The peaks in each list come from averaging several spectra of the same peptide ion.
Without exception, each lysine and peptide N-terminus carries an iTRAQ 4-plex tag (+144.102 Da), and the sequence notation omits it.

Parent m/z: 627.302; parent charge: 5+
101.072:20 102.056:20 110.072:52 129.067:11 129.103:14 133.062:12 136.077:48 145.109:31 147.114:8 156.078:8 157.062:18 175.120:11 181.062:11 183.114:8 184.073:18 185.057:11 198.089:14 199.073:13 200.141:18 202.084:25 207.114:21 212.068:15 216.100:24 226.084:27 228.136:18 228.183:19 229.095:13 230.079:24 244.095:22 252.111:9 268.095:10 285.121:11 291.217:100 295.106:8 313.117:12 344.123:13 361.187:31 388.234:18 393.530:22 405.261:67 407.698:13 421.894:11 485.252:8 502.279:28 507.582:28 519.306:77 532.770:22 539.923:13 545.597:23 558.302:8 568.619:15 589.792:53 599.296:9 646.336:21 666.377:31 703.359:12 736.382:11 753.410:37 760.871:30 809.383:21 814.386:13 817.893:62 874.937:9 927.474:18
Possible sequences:
1. TDTHTNIHNINDNIENSSSQSFNNK 99%
Molecular formula: C123[13C]6H202N40[15N]2O49
Theoretical neutral mass: 3131.4748 Da
Backbone bonds with an ion: 15 of 24
Stretches of unproven order: T1-D2, T3-H4, T5-N6, I14-Q20
Fragment assignments:
y1: 291.217
y2: 405.261
y3: 519.306
y4: 666.377
y5: 753.410
b2: 361.187
b4: 599.296
b6: 814.386
b6(2+): 407.698
b7: 927.474
b8(2+): 532.770
b9(2+): 589.792
b9(3+): 393.530
b10(2+): 646.336
b11(2+): 703.359
b12(2+): 760.871
b12(3+): 507.582
b13(2+): 817.893
b13(3+): 545.597
y2-17: 388.234
y3-17: 502.279
y5-17: 736.382
b13-17(2+): 809.383
int. NS-18: 184.073
int. TN-18: 198.089
int. NI-28: 200.141
int. NS: 202.084
int. TN: 216.100
int. EN-18: 226.084
int. NI: 228.136
int. NN: 229.095
int. ND: 230.079
int. EN: 244.095
int. HN: 252.111
int. NDN: 344.123
imm Q: 101.072
imm E: 102.056
imm H: 110.072
whole tag: 145.109

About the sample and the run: The sample derives from Plasmodium falciparum. Fragmentation was carried out by HCD.